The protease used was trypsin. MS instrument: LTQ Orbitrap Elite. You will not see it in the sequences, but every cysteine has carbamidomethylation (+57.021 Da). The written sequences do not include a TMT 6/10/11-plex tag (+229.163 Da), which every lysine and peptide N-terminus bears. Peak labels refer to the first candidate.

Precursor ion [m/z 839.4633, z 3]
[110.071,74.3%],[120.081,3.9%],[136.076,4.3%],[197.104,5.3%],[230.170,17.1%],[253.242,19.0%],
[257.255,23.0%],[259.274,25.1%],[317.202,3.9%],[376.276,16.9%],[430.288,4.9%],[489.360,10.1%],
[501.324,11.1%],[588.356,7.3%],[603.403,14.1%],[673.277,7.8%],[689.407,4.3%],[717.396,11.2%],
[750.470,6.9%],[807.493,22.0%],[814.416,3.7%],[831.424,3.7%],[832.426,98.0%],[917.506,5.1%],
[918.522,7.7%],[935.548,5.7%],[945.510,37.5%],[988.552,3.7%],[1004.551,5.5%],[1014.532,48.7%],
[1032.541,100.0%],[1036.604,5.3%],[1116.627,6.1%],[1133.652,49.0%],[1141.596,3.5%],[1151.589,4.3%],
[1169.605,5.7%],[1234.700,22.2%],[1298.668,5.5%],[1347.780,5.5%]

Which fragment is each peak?
376.276,y1
489.360,y2
603.403,y3
750.470,y4
807.493,y5
935.548,y6
1036.604,y7
1133.652,y8
1234.700,y9
1347.780,y10
317.202,b1
430.288,b2
501.324,b3
588.356,b4
717.396,b5
832.426,b6
945.510,b7
1032.541,b8
1169.605,b9
918.522,y6-NH3
1116.627,y8-NH3
814.416,b6-H2O
1151.589,b9-H2O
689.407,a5
1004.551,a8
110.071,immonium H
120.081,immonium F
230.170,tag ion

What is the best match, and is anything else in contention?
1) SLASEDISHITPTQGFNIK (0.99)

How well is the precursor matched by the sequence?
Compared with the calculated m/z (839.4635), the error amounts to -0.3 ppm.